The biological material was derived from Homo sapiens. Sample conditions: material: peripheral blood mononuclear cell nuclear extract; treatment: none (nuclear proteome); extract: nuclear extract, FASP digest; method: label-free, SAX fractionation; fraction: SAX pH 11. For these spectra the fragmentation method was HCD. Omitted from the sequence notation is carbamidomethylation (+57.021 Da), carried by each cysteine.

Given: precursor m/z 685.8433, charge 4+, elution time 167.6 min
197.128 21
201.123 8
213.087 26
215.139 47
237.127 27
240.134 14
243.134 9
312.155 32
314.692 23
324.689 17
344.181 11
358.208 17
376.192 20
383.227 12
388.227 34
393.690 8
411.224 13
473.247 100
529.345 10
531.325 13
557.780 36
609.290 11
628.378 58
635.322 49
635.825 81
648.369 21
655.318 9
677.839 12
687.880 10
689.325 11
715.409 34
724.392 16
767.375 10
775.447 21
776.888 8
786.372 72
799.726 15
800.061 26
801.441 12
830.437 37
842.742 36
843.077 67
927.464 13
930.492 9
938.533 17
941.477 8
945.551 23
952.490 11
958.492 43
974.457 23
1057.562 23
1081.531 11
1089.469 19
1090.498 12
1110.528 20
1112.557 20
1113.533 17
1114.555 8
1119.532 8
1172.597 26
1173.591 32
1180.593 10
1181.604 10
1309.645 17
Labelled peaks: 197.128 (b2-H2O+); 215.139 (b2+); 237.127 (y5++); 344.181 (b3+); 376.192 (y4+); 393.690 (y8++); 473.247 (y5+); 609.290 (y12++); 689.325 (y7+); 786.372 (y8+); 799.726 (y22+++); 800.061 (y22+++ isotope); 842.742 (y23+++); 843.077 (y23+++ isotope); 927.464 (b16++); 938.533 (b8+); 974.457 (y10+); 1089.469 (y11+)
Peptide matches:
- TLEVERPLPMEVEKN(+0.98)STPSEPGSGR: 90%
Mods: deamidation on N15
Monoisotopic mass: 2739.3385 Da
Observed mass: 2739.344 Da